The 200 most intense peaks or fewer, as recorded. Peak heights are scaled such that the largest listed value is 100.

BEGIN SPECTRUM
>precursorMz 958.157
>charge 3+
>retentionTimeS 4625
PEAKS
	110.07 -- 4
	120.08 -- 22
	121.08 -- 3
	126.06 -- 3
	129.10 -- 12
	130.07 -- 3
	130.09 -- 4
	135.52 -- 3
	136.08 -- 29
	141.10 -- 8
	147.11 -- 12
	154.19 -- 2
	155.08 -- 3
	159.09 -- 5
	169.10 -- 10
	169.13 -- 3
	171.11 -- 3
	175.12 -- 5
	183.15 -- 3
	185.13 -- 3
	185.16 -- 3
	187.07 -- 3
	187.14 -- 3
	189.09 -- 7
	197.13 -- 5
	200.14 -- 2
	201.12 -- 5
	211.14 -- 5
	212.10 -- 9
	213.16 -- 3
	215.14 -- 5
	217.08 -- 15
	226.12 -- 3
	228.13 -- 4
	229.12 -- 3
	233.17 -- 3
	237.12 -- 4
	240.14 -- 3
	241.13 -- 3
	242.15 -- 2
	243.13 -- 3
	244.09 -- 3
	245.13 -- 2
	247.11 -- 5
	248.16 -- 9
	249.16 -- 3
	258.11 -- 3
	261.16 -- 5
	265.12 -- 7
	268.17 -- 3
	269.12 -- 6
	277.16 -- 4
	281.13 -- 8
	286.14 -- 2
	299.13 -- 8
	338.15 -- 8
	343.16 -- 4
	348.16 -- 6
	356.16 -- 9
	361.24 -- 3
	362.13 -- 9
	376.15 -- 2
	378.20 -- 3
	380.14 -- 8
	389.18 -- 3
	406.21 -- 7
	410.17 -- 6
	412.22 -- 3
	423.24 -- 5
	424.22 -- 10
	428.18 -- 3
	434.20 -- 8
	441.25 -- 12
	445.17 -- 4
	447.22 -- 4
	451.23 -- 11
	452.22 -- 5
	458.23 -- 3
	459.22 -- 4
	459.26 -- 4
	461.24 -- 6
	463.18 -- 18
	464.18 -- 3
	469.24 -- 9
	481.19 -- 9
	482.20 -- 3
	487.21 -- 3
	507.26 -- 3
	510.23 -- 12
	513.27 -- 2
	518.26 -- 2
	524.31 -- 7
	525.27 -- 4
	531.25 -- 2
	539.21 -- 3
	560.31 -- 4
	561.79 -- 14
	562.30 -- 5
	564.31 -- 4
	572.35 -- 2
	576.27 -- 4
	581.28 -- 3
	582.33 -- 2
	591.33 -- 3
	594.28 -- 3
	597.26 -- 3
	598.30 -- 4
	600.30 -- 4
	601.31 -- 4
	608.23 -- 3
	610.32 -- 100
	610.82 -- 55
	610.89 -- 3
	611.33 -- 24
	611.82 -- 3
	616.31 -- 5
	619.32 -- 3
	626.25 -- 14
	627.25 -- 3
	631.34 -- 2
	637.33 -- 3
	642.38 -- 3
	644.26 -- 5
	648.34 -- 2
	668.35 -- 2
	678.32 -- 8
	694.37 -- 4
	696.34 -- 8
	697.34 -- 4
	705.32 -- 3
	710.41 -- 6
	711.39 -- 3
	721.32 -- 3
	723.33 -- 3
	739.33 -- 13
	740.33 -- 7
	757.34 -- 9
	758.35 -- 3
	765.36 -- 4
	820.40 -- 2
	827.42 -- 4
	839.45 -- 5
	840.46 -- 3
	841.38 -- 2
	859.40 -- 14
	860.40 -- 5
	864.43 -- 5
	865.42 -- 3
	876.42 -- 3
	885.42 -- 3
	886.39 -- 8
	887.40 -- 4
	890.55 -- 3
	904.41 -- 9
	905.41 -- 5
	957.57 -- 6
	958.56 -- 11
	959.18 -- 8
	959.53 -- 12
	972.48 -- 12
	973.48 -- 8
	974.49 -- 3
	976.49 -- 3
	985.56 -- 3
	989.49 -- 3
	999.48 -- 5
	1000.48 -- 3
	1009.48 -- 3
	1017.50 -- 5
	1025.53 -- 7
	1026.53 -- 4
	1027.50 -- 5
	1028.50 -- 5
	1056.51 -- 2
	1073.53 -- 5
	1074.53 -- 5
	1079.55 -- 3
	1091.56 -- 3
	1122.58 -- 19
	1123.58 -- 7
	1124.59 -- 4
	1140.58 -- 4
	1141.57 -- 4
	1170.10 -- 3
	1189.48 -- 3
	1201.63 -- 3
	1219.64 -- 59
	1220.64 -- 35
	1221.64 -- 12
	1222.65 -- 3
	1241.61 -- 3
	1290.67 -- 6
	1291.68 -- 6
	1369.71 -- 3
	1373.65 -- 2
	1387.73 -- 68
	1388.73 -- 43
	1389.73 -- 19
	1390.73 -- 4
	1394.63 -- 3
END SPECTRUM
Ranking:
1. SEYTYLFIGPNSLPAPPWESVYLTK	99%
Calculated monoisotopic mass: 2871.4371 Da
Matched intensity: 69%
Order taken from the database: S1-E2, G9-L13, S20-V21
Fragment assignments:
m/z 147.11: y1 +K
m/z 248.16: y2 +T
m/z 361.24: y3 +L
m/z 524.31: y4 +Y
m/z 710.41: y6 +SV
m/z 839.45: y7 +E
m/z 1025.53: y8 +W
m/z 513.27: y8^2
m/z 1122.58: y9 +P
m/z 561.79: y9^2
m/z 1219.64: y10 +P
m/z 610.32: y10^2
m/z 1290.67: y11 +A
m/z 1387.73: y12 +P
m/z 694.37: y12^2
m/z 217.08: b2 +SE
m/z 380.14: b3 +Y
m/z 481.19: b4 +T
m/z 644.26: b5 +Y
m/z 757.34: b6 +L
m/z 904.41: b7 +F
m/z 1017.50: b8 +I
m/z 129.10: y1-H2O
m/z 130.09: y1-NH3
m/z 1201.63: y10-H2O
m/z 601.31: y10-H2O^2
m/z 637.33: y11-NH3^2
m/z 1369.71: y12-H2O
m/z 463.18: b4-H2O
m/z 626.25: b5-H2O
m/z 739.33: b6-H2O
m/z 886.39: b7-H2O
m/z 999.48: b8-H2O
m/z 189.09: a2
m/z 876.42: a7
m/z 989.49: a8
m/z 141.10: int. PA-CO
m/z 155.08: int. GP
m/z 169.10: int. PA
m/z 171.11: int. IG
m/z 183.15: int. LP-CO
m/z 187.14: int. LT-CO
m/z 197.13: int. LT-H2O
m/z 201.12: int. SL
m/z 211.14: int. LP
m/z 212.10: int. PN
m/z 215.14: int. LT
m/z 233.17: int. LF-CO
m/z 237.12: int. YT-CO
m/z 247.11: int. YT-H2O
m/z 249.16: int. YL-CO
m/z 261.16: int. LF
m/z 265.12: int. YT
m/z 268.17: int. IGP
m/z 269.12: int. GPN
m/z 277.16: int. YL
m/z 281.13: int. PNS-H2O
m/z 299.13: int. PNS
m/z 356.16: int. GPNS
m/z 378.20: int. TYL
m/z 410.17: int. YTY-H2O
m/z 412.22: int. PNSL
m/z 424.22: int. YLF
m/z 428.18: int. YTY
m/z 510.23: int. PPWE
m/z 525.27: int. TYLF
m/z 597.26: int. PPWES
m/z 678.32: int. PAPPWE
m/z 696.34: int. PPWESV
m/z 120.08: imm. F
m/z 136.08: imm. Y
m/z 159.09: imm. W
m/z 121.08: imm. F+i
m/z 464.18: b4-H2O+i
m/z 482.20: b4+i
m/z 562.30: y9^2+i
m/z 610.82: y10^2+i
m/z 611.33: y10^2+2i
m/z 611.82: y10^2+3i
m/z 627.25: b5-H2O+i
m/z 697.34: int. PPWESV+i
m/z 740.33: b6-H2O+i
m/z 758.35: b6+i
m/z 840.46: y7+i
m/z 905.41: b7+i
m/z 1000.48: b8-H2O+i
m/z 1026.53: y8+i
m/z 1123.58: y9+i
m/z 1124.59: y9+2i
m/z 1220.64: y10+i
m/z 1221.64: y10+2i
m/z 1222.65: y10+3i
m/z 1291.68: y11+i
m/z 1388.73: y12+i
m/z 1389.73: y12+2i
m/z 1390.73: y12+3i

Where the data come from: Digest: trypsin. Note that the data were acquired on Orbitrap Exploris 480 with HCD fragmentation.